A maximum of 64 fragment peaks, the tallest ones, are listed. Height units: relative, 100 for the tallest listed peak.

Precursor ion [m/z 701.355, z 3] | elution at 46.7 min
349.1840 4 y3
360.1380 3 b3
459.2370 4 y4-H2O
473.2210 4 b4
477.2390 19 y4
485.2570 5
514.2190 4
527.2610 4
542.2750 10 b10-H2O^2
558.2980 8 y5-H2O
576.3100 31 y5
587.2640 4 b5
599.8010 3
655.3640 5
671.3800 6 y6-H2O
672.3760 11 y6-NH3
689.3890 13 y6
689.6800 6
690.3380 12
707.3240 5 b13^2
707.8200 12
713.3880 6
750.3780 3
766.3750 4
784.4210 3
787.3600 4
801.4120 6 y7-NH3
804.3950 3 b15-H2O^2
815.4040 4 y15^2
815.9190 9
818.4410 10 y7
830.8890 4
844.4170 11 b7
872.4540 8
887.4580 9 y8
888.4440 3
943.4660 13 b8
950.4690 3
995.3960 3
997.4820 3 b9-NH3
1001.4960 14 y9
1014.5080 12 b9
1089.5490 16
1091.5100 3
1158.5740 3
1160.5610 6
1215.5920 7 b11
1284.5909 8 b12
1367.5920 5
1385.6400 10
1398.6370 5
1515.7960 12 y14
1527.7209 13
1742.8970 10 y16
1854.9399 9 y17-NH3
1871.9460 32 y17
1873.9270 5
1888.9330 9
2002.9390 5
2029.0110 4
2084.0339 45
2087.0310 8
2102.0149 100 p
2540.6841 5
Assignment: TEELNKEVASNS(-h2o)ELVQSSR
ID confidence: 0.85
Close rivals: n/a
Modified residues: dehydration on S12; Calculated monoisotopic mass: 2101.0287 Da; Share of listed intensity explained: 62%; Backbone bonds with an ion: 14 of 18; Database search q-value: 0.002; Protein: Keratin, type I cytoskeletal 16 (KRT16, P08779); Species: Homo sapiens; Precursor neutral mass: 2101.043 Da

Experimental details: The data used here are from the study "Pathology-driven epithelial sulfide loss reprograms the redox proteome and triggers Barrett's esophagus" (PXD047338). Organism(s): Homo sapiens. The sample: material: esophageal biopsy. For digestion, trypsin was used. The spectra were recorded on timsTOF Pro 2.